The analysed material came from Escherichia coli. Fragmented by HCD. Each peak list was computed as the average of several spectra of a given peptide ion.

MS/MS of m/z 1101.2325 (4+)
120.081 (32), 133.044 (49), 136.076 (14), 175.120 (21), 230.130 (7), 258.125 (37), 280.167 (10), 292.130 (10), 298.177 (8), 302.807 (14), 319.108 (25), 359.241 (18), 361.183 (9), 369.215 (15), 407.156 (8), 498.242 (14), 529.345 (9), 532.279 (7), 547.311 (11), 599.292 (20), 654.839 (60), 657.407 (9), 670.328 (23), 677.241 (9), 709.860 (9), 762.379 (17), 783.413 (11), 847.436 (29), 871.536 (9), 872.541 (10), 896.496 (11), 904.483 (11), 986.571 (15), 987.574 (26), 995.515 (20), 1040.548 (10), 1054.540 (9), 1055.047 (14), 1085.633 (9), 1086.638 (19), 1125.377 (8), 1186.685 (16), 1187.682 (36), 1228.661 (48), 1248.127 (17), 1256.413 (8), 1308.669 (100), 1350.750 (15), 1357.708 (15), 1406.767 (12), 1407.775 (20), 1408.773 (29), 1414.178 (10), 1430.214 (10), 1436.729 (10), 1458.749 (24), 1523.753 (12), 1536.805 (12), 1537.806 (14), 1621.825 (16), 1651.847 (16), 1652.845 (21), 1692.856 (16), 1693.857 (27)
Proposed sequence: SAC(cam)PTC(cam)GSC(cam)SGMFTANSMNC(cam)LTEALGLSQPGNGSLLATHADR, highly likely
Modifications: carbamidomethylation on C3, carbamidomethylation on C6, carbamidomethylation on C9 and carbamidomethylation on C20 | Chemical formula: C176H285N55O65S6 | Monoisotopic mass: 4400.9011 Da | Intensity explained: 48% | Cleavages seen: 19 of 41 | Protein match: Dihydroxy-acid dehydratase (ilvD, P05791) | Residues: 187-228 | Species: Escherichia coli | Residues the ladder does not order: S1-C3, P4-C6, G7-G11, F13-A15, N16-M18, N19-L21, T22-L25, G26-L27, P30-N32, G33-S34, A40-D41
Peak identities: {"y1": 175.120, "y3": 361.183, "y4": 498.242, "y5": 599.292, "y6": 670.328, "y7": 783.413, "y8": 896.496, "y10": 1040.548, "y13": 1308.669, "y13^2": 654.839, "y14": 1436.729, "y15": 1523.753, "y15^2": 762.379, "y17": 1693.857, "y17^2": 847.436, "y21^2": 1054.540, "y24^2": 1248.127, "y27^2": 1414.178, "b3": 319.108, "b6": 677.241, "b11": 1125.377, "b12": 1256.413, "y14-H2O^2": 709.860, "imm F": 120.081, "imm C(cam)": 133.044, "y21^2 M+1": 1055.047}